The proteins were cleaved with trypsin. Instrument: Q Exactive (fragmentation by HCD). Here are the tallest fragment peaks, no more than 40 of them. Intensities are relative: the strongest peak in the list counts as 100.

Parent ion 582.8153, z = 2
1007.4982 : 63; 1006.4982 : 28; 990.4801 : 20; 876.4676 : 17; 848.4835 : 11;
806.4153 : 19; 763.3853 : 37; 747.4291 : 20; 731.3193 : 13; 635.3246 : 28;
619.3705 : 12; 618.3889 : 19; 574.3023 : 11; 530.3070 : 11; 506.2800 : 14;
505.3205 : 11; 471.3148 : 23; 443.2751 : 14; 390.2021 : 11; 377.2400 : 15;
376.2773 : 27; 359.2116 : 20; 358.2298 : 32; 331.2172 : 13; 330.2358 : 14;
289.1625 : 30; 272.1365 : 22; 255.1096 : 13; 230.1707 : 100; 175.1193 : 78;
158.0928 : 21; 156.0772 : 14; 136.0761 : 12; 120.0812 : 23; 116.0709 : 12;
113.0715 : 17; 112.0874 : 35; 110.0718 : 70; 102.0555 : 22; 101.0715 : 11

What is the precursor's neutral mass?
M = (m/z − 1.00728) × 2 = 1163.616 Da.

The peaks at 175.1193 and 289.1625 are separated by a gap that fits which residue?
The gap comes to 114.0432. The residue that fits is asparagine (N), residue mass 114.0429.

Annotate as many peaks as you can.
175.1193 is y1 | 289.1625 is y2 | 530.3070 is y4 | 806.4153 is y6 | 359.2116 is b1 | 506.2800 is b2 | 635.3246 is b3 | 763.3853 is b4 | 876.4676 is b5 | 158.0928 is y1-17 | 272.1365 is y2-17 | 331.2172 is a1 | 574.3023 is precursor-17^2 | 101.0715 is imm. Q | 102.0555 is imm. E | 112.0874 is imm. R-17 | 120.0812 is imm. F | 230.1707 is intact tag

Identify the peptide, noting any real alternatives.
(+229.16)-EFEQLNR, 0.99

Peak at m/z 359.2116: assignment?
Ion: b1. m/z: 359.2116. Corresponds to the first residue (E), charge 1+.

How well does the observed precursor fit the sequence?
m/z (calc) = 582.8142; error = +1.9 ppm.

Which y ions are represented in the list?
y1, y2, y4 and y6.

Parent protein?
Cytochrome P450 1B1 (CYP1B1, Q16678), residues 260 to 266.